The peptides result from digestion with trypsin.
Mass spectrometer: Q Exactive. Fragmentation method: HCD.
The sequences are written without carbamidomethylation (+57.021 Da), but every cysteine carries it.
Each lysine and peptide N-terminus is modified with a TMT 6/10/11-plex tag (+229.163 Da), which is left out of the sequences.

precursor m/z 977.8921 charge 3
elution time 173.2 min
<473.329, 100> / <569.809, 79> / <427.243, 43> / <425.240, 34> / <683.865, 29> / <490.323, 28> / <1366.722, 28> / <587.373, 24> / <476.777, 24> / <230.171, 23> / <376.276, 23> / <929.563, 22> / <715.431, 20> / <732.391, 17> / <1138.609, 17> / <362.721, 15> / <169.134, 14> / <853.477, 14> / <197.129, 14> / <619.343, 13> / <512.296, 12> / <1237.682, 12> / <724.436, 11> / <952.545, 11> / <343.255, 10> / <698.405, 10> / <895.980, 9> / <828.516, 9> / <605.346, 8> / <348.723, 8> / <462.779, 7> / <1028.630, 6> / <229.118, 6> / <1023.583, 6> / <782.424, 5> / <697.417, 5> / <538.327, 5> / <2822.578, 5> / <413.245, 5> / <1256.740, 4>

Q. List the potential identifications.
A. LFPHEVADVEPVLDLVTIQNPK
Match confidence: 99%
Other possibilities: none in contention

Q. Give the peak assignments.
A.
| m/z | ion |
|---|---|
| 169.13 | int(PV-CO) |
| 197.13 | int(PV) |
| 229.12 | int(EV) |
| 230.17 | tag ion |
| 343.26 | b1 |
| 362.72 | b4²⁺ |
| 376.28 | y1 |
| 425.24 | int(VEPV) |
| 427.24 | b5²⁺ |
| 473.33 | y2 |
| 476.78 | b6²⁺ |
| 490.32 | b2 |
| 512.30 | b7²⁺ |
| 538.33 | int(PVLDL) |
| 569.81 | b8²⁺ |
| 587.37 | b3 |
| 619.34 | b9²⁺ |
| 683.87 | b10²⁺ |
| 697.42 | y4-H2O |
| 698.41 | y4-NH3 |
| 715.43 | y4 |
| 724.44 | b4 |
| 732.39 | b11²⁺ |
| 828.52 | y5 |
| 853.48 | b5 |
| 895.98 | b14²⁺ |
| 929.56 | y6 |
| 952.55 | b6 |
| 1023.58 | b7 |
| 1028.63 | y7 |
| 1138.61 | b8 |
| 1237.68 | b9 |
| 1256.74 | y9 |
| 1366.72 | b10 |

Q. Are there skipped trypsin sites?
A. The peptide contains none.

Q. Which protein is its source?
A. Tubulin-specific chaperone D (TBCD, Q9BTW9), residues 121 to 142.

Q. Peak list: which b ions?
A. b1, b2, b3, b4, b5, b6, b7, b8, b9, b10, b11 and b14.

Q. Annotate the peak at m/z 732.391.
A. The peak at m/z 732.391 is b11²⁺: the first 11 residues (LFPHEVADVEP), charge 2+.